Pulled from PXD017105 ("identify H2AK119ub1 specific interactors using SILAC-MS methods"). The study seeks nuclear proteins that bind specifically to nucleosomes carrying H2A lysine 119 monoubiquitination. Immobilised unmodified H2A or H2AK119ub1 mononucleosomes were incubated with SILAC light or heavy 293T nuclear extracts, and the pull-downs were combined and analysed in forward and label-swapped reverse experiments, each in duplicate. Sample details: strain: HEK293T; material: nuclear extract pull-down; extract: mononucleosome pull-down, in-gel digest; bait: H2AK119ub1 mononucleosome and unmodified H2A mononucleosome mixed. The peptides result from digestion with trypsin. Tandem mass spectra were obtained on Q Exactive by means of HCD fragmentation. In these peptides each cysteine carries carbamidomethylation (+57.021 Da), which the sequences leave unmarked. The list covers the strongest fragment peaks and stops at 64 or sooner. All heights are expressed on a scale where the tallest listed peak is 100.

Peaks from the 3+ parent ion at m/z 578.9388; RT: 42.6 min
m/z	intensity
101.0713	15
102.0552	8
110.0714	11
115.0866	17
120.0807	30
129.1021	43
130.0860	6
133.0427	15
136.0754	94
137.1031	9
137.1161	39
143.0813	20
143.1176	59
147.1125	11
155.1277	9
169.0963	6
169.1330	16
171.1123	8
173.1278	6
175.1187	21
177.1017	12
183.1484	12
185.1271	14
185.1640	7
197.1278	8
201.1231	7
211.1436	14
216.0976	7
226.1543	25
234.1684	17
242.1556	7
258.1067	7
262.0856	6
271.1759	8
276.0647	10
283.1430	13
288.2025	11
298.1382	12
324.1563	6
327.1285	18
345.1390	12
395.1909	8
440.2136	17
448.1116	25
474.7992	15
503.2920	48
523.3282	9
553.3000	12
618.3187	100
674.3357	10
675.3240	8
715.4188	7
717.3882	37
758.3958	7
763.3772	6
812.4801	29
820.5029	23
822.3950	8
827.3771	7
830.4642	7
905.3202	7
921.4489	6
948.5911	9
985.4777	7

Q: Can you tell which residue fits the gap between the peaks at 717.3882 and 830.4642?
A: The gap amounts to 113.0760; the matching residue is leucine or isoleucine (L/I) at residue mass 113.0841.

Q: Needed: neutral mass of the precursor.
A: The neutral mass is 1733.795 Da, from (m/z − 1.00728) × 3.

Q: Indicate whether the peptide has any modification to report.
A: No, nothing to report.

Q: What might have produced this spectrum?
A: AADSICDGDLVDSQIR (0.99)

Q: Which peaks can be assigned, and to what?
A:
m/z 101.07: immonium Q
m/z 115.09: a2
m/z 133.04: immonium C(cam)
m/z 143.08: b2
m/z 175.12: y1
m/z 258.11: b3
m/z 271.18: y2-NH3
m/z 288.20: y2
m/z 327.13: b4-H2O
m/z 345.14: b4
m/z 440.21: b5-H2O
m/z 448.11: int(CDGD)
m/z 503.29: y4
m/z 618.32: y5
m/z 717.39: y6
m/z 830.46: y7
m/z 905.32: b9

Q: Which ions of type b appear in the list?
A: b2, b3, b4 and b9.

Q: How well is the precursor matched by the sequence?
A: The calculated m/z equals 578.9370; accordingly, the error equals +3.2 ppm.

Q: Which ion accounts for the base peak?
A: That peak, m/z 618.3187, is y5: the last 5 residues (DSQIR), charge 1+.

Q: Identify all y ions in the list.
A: y1, y2, y4, y5, y6 and y7.